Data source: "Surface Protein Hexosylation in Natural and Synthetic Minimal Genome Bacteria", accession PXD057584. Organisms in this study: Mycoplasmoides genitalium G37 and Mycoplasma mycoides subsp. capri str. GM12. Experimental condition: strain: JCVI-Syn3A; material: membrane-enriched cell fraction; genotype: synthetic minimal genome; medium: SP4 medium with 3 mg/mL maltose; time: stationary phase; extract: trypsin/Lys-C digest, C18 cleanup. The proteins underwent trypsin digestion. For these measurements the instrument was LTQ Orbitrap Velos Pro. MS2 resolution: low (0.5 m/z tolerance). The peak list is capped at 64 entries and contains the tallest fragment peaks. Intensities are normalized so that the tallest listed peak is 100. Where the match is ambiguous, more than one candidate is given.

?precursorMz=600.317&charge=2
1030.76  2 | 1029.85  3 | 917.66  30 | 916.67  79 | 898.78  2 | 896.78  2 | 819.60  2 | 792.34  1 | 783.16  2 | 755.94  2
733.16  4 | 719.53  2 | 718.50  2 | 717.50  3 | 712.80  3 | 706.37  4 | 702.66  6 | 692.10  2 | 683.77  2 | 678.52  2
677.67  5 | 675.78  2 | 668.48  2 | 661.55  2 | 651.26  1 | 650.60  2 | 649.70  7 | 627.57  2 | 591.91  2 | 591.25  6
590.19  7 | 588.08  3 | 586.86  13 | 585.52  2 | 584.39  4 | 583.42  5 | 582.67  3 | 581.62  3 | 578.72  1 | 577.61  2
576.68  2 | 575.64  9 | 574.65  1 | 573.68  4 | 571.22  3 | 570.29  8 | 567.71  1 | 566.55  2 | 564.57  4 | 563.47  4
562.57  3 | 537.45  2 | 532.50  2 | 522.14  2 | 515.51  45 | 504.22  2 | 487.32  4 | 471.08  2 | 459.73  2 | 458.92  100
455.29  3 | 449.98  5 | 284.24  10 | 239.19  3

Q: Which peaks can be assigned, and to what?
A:
- 819.60: y7
- 916.67: y8 +P
- 458.92: y8^2+
- 1029.85: y9 +L
- 515.51: y9^2+
- 284.24: b3 +GIL
- 896.78: b9
- 917.66: y8 isotope
- 1030.76: y9 isotope

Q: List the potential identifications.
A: GILPTGEEVER (99%)

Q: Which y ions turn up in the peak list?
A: y7, y8 and y9.

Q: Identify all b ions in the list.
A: b3 and b9.